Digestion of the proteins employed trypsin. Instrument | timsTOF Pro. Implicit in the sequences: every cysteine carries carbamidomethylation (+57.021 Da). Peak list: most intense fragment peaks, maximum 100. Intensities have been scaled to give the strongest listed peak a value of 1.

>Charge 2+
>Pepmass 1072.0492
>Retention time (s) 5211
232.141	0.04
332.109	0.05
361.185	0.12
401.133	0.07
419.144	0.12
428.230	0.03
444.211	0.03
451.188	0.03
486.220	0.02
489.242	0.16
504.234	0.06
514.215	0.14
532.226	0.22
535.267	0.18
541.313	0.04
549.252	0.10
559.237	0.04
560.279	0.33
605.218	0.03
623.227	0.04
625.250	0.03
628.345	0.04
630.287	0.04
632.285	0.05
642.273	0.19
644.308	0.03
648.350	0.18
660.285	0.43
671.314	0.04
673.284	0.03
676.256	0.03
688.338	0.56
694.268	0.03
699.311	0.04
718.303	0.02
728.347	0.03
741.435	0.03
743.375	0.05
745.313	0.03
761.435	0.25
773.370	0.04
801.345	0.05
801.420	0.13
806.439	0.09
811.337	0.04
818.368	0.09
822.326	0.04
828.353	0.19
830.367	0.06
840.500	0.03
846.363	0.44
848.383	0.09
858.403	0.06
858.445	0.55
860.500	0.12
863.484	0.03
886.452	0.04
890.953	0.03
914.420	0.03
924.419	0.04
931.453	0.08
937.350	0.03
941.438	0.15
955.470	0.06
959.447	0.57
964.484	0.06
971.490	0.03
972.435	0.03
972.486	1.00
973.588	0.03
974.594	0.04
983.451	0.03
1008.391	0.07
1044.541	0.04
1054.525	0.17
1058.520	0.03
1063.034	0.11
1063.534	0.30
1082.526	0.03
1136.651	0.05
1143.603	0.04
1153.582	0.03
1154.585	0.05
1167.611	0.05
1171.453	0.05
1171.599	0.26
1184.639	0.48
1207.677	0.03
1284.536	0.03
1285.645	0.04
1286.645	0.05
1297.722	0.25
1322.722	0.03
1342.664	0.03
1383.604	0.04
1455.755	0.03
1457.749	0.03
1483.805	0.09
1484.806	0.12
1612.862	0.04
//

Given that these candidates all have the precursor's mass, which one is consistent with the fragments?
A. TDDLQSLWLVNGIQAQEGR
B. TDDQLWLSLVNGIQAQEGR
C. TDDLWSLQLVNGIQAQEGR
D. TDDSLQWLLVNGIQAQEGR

Candidate D. Tally of matched b and y ions: 18 for A, 15 for B, 16 for C and 22 for D.

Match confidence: high
Peak identities:
m/z 232.141: y2
m/z 361.185: y3
m/z 489.242: y4
m/z 560.279: y5
m/z 688.338: y6
m/z 801.420: y7
m/z 858.445: y8
m/z 972.486: y9
m/z 1184.639: y11
m/z 1297.722: y12
m/z 1483.805: y13
m/z 806.439: y14++
m/z 332.109: b3
m/z 419.144: b4
m/z 532.226: b5
m/z 660.285: b6
m/z 846.363: b7
m/z 959.447: b8
m/z 1171.599: b10
m/z 1285.645: b11
m/z 1342.664: b12
m/z 1455.755: b13
m/z 671.314: y6-NH3
m/z 1167.611: y11-NH3
m/z 401.133: b4-H2O
m/z 514.215: b5-H2O
m/z 642.273: b6-H2O
m/z 828.353: b7-H2O
m/z 941.438: b8-H2O
m/z 1054.525: b9-H2O
m/z 1153.582: b10-H2O
m/z 1154.585: b10-NH3
m/z 504.234: a5
m/z 632.285: a6
m/z 818.368: a7
m/z 931.453: a8
m/z 1143.603: a10
m/z 1063.034: parent-H2O++
m/z 1063.534: parent-NH3++
m/z 428.230: internal-LQW
m/z 444.211: internal-DSLQ
m/z 541.313: internal-LQWL
m/z 1286.645: b11 isotope
m/z 1484.806: y13 isotope